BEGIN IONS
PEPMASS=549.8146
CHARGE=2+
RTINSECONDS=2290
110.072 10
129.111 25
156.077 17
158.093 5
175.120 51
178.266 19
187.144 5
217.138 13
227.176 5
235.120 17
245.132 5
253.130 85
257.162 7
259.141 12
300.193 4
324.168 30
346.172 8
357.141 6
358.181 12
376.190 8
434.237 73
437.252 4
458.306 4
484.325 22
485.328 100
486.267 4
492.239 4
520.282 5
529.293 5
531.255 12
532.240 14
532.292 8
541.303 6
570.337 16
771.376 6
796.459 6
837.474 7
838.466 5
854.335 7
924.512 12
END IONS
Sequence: MLQRPAVQR 95%
Elemental formula: C46H83N17O12S; Precursor error: +1.7 ppm; Explained intensity: 19%; Cleavages seen: 4 of 8; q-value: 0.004; Taxon: Rhizobium etli; Measured neutral mass: 1097.615 Da; Order not fixed by the main ion series: M1-L2, Q3-R4, P5-V7
Matched peaks: 175.120 [y_1], 570.337 [y_5], 217.138 [a_2], 924.512 [b_8], 837.474 [y_7-17], 541.303 [parent-17(2+)], 796.459 [b_7], 158.093 [y_1-17], 245.132 [b_2], 529.293 [b_4]

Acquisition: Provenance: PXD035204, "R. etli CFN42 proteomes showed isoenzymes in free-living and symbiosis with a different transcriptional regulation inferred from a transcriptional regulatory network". Biological source: Rhizobium etli CFN 42. Cells lysed in urea/CHAPS, reduced, alkylated with IAA, ethanol-precipitated, lysines chemically acetylated, trypsin-digested, SDC removed; nano-LC-MS/MS on Orbitrap, MaxQuant label-free identification. Experimental condition: strain: CFN42; material: free-living cells; setting: free-living culture; time: 6 h growth; medium: minimal medium with ammonium chloride and succinate. Digestion enzyme: trypsin. Acquisition details: instrument LTQ, fragmentation HCD.